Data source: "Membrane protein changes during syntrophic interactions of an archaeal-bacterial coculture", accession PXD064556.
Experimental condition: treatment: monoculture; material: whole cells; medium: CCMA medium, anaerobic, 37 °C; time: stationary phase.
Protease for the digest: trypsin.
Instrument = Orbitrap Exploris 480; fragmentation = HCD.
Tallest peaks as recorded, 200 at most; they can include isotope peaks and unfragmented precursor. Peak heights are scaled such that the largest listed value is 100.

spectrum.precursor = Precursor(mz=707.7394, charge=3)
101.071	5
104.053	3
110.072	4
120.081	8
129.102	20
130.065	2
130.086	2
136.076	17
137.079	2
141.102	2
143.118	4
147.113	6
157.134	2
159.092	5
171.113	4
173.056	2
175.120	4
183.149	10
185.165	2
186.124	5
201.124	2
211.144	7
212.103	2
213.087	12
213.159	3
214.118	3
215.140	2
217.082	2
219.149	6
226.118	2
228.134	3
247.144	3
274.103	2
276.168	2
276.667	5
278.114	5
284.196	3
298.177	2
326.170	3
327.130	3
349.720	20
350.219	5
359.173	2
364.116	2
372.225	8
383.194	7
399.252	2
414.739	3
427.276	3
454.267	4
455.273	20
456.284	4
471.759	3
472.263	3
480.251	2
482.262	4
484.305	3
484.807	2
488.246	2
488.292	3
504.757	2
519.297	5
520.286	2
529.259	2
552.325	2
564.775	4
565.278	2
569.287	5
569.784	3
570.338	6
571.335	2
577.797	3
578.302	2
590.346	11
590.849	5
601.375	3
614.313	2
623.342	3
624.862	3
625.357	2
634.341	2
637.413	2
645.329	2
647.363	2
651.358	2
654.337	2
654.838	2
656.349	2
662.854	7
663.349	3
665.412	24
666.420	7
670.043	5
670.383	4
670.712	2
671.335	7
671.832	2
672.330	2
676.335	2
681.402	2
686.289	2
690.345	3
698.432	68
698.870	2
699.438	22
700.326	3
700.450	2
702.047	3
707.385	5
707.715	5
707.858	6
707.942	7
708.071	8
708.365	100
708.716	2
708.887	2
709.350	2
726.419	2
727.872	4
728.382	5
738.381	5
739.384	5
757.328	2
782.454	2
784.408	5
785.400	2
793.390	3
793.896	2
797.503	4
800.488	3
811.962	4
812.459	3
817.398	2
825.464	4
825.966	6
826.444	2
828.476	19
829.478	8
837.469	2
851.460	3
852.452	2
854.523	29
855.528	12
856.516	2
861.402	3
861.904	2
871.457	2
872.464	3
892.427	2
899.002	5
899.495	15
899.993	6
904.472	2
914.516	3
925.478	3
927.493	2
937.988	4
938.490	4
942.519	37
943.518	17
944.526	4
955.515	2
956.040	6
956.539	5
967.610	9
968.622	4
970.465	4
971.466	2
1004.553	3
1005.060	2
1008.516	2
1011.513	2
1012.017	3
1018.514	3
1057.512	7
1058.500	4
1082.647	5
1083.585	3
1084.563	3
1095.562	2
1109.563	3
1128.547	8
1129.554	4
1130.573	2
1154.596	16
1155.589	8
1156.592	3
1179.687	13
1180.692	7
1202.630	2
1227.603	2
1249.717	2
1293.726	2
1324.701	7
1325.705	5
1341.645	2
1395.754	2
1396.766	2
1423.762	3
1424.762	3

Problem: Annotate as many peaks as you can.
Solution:
m/z 698.432: y6+
m/z 942.519: b8+
m/z 854.523: y8+
m/z 665.412: b6+
m/z 699.438: y6+ isotope
m/z 455.273: b4+
m/z 129.102: y1-H2O+
m/z 349.720: y6++
m/z 828.476: b7+
m/z 136.076: imm Y
m/z 943.518: b8+ isotope
m/z 1154.596: b10+
m/z 1179.687: y11+
m/z 855.528: y8+ isotope
m/z 213.087: internal-PD
m/z 590.346: y11++
m/z 183.149: internal-IP-CO
m/z 967.610: y9+
m/z 829.478: b7+ isotope
m/z 211.144: internal-IP
m/z 1180.692: y11+ isotope
m/z 666.420: b6+ isotope
m/z 383.194: internal-PDIG
m/z 662.854: b12++
m/z 1324.701: b12+
m/z 825.966: y15-NH3++ isotope
m/z 147.113: y1+
m/z 1325.705: b12+ isotope
m/z 569.287: b10-NH3++
m/z 590.849: y11++ isotope
m/z 350.219: y6++ isotope
m/z 278.114: internal-YN
m/z 101.071: imm Q
m/z 276.667: b5++
m/z 1082.647: y10+
m/z 797.503: y7+
m/z 171.113: internal-GI
m/z 143.118: internal-GI-CO
m/z 825.464: y15-NH3++
m/z 944.526: b8+ 2nd isotope
m/z 482.262: internal-PDIGV
m/z 601.375: y5+
m/z 484.305: y9++
m/z 327.130: internal-NPD
m/z 1423.762: b13+
m/z 914.516: a8+
m/z 414.739: b7++
m/z 700.326: internal-PLYNPD
m/z 326.170: internal-PDI
m/z 471.759: b8++
m/z 488.292: y4+
m/z 577.797: b10++
m/z 472.263: b8++ isotope
m/z 1424.762: b13+ isotope
m/z 427.276: a4+
m/z 569.784: b10-NH3++ isotope
m/z 925.478: b8-NH3+
m/z 654.337: b12-NH3++
m/z 1293.726: y12+
m/z 637.413: a6+
m/z 681.402: y6-NH3+
m/z 634.341: b11++
m/z 212.103: internal-NP
m/z 654.838: b12-NH3++ isotope
m/z 399.252: y7++
m/z 137.079: imm Y isotope
m/z 578.302: b10++ isotope
m/z 130.086: y1-NH3+
m/z 484.807: y9++ isotope
m/z 552.325: b5+
m/z 520.286: b9++
m/z 647.363: y12++

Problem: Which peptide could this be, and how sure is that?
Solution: RQGIPLYNPDIGVPLGQRK - 99%

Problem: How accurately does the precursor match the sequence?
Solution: Calculated m/z 707.7358 implies an error of +5.1 ppm.

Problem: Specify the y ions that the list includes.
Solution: y1, y4, y5, y6, y7, y8, y9, y10, y11 and y12.

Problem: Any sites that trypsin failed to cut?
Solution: Cleavage was missed after R1 and R18, for a total of 2.

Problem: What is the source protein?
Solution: Methyl-coenzyme M reductase subunit alpha (mcrA, Q6LWZ5, Methanococcus maripaludis), residues 54 to 72.